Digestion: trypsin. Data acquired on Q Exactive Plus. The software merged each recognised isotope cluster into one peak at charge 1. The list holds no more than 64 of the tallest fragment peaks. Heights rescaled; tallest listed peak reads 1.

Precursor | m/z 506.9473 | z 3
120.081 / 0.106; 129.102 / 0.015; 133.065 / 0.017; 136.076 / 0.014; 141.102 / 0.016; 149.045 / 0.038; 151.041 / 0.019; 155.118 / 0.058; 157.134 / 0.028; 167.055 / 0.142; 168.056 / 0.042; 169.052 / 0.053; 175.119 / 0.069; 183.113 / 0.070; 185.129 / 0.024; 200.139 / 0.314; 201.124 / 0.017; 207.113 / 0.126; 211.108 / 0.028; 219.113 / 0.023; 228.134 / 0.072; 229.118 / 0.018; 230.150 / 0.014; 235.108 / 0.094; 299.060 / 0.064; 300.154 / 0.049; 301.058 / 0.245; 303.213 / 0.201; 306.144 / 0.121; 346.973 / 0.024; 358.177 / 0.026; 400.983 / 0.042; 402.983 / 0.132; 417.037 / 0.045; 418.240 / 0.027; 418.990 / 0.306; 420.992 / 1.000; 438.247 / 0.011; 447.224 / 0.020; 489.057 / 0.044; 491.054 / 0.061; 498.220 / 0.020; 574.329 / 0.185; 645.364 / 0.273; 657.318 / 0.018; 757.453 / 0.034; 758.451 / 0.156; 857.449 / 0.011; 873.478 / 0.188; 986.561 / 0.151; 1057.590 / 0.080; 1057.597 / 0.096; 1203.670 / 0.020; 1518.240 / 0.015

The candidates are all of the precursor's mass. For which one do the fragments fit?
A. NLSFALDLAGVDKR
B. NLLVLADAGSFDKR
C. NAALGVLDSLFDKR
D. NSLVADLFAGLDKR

Pick A, NLSFALDLAGVDKR. The matched b and y ions number 10 for A, 4 for B, 3 for C and 3 for D.

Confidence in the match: 0.99
Fragment matches:
120.08 immonium F
175.12 y1
200.14 a2
211.11 b2-NH3
228.13 b2
300.15 internal-ALD
303.21 y2
306.14 internal-SFA
418.24 y3
447.22 internal-FALD
574.33 y5
645.36 y6
758.45 y7
873.48 y8
986.56 y9
1057.60 y10